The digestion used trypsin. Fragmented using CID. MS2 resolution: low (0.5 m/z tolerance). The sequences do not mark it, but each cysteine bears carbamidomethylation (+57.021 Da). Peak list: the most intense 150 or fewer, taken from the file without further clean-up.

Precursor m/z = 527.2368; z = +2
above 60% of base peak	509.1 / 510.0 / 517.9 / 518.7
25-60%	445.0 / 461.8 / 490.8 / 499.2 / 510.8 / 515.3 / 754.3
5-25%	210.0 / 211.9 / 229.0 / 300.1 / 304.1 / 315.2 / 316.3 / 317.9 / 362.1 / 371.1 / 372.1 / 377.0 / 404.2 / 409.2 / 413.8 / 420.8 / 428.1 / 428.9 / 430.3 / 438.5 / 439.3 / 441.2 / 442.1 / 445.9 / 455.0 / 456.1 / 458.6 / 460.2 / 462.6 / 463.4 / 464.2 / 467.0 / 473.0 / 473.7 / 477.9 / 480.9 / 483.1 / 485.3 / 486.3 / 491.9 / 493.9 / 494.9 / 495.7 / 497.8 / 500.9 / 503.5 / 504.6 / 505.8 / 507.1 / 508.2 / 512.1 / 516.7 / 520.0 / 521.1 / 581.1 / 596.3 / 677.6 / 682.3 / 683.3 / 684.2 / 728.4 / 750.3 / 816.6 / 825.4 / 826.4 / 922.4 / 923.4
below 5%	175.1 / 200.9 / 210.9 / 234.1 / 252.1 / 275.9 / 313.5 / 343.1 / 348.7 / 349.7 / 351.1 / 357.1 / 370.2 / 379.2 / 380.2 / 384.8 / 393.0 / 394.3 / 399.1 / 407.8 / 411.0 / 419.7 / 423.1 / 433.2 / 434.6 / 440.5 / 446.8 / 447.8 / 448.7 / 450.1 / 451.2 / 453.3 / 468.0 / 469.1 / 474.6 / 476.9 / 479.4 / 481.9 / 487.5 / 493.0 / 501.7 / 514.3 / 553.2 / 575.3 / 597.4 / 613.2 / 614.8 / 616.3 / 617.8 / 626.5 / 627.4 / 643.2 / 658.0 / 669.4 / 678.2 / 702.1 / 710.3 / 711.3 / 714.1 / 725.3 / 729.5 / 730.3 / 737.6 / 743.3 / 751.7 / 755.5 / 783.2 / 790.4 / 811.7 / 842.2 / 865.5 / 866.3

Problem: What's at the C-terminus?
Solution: Arginine, written R.

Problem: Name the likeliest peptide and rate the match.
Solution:
1) MPAASYEER, probability 99%

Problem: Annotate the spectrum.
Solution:
| m/z | ion |
|---|---|
| 175.1 | y_1 |
| 229.0 | b_2 |
| 300.1 | b_3 |
| 304.1 | y_2 |
| 371.1 | b_4 |
| 433.2 | y_3 |
| 461.8 | y_8^2+ |
| 517.9 | prec-H2O^2+ |
| 596.3 | y_4 |
| 597.4 | y_4 iso1 |
| 683.3 | y_5 |
| 684.2 | y_5 iso1 |
| 750.3 | b_7 |
| 754.3 | y_6 |
| 755.5 | y_6 iso1 |
| 825.4 | y_7 |
| 922.4 | y_8 |
| 923.4 | y_8 iso1 |

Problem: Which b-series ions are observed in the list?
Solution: b2, b3, b4 and b7.